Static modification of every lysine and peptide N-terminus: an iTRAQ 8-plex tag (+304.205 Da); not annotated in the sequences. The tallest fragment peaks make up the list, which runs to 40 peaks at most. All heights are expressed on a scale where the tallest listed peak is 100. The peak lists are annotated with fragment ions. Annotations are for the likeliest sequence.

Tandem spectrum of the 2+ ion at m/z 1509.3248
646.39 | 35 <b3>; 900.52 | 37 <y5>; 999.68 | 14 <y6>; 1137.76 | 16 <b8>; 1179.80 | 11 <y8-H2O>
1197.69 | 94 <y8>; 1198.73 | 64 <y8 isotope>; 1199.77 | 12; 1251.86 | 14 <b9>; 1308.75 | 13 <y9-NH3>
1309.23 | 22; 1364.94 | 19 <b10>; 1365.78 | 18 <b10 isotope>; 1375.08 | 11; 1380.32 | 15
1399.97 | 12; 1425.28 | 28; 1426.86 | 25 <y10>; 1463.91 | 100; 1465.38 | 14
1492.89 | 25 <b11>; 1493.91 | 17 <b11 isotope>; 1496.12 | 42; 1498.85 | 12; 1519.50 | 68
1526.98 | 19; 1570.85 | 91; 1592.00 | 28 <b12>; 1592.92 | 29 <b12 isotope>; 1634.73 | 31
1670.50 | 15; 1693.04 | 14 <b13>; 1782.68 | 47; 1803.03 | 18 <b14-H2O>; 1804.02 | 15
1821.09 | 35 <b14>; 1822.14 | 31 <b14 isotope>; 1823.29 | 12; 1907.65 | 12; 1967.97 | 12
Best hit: LLDFGSLSNLQVTQPTVGMNFK
Certainty: 0.99
Other possibilities: none close
Modified residues: only the fixed ones
Formula: C122[13C]14H221N33[15N]2O39S
Theoretical neutral mass: 3016.6517 Da
Bonds covered: 10 of 21
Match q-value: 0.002
Observed mass: 3016.635 Da

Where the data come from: Organism(s): Rattus norvegicus. The sample: strain: Sprague Dawley; material: primary neonatal cardiomyocytes; treatment: anti-Flag immunoprecipitation; medium: DMEM/F12 with 10% fetal bovine serum; mixed conditions: 3 Flag-MEF2A transfected and 3 non-transfected control IPs. The protein sample was treated with trypsin for digestion. The fragmentation method was CID, and the measurements were made on Orbitrap Fusion. Fragments were measured at unit resolution, so match them within 0.5 m/z.